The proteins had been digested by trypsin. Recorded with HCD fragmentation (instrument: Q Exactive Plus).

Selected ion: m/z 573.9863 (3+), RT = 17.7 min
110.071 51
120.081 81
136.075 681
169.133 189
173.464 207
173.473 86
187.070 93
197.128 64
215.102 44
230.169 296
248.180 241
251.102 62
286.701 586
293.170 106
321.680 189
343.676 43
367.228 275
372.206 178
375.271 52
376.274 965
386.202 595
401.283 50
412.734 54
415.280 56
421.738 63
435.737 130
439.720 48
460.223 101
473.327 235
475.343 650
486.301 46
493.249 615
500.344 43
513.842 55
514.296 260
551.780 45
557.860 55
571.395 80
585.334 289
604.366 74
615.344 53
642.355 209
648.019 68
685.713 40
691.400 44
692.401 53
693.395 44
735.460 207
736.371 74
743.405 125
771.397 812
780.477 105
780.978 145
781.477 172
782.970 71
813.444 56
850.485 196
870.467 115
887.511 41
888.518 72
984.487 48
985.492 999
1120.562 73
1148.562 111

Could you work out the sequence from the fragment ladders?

At charge 3+, a precursor m/z of 573.9863 gives a neutral mass of 1718.937 Da.

y series, reading in from the C-terminus, initial value water plus a proton (19.018):
y1 376.274: +357.256 = K(+229.16)
y2 475.343: +99.069 = V
y4 735.460: +260.117 = perhaps L/I + M(+15.99), or P + Y (order unknown)
y5 850.485: +115.025 = D
How far from the last y ion to MH+? 869.46 = a gap, not read here

b ladder, starting at 1.007 for a proton, read from the N-terminus:
b1 367.228: +366.221 = H with the terminal +229.16
b2 514.296: +147.068 = F
b3 585.334: +71.038 = A
b4 642.355: +57.021 = G
b5 771.397: +129.042 = E
b6 870.467: +99.070 = V
b7 985.492: +115.025 = D
b8 1148.562: +163.070 = Y
Last b -> MH+ - H2O (whole peptide): 553.37 = a gap, not read here

Given the precursor mass, the b ion at 1148.562 and the y ion at 475.343 break bonds that are 97.05 apart: P

Sequence matched: (tmt)-HFAGEVDYPVK(tmt) (theoretical mass 1718.940 Da).

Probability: 99%
Assignments:
985.492  b7
376.274  y1
771.397  b5
136.075  imm(Y)
475.343  y2
493.249  b7++
386.202  b5++
286.701  y3++
230.169  whole tag
585.334  b3
367.228  b1
514.296  b2
642.355  b4
735.460  y4
850.485  y5
169.133  int(PV-CO)
321.680  b4++
435.737  b6++
743.405  a5
870.467  b6
1148.562  b8
293.170  b3++
187.070  int(GE)
120.081  imm(F)
1120.562  a8
197.128  int(PV)
110.071  imm(H)
486.301  a2
215.102  int(VD)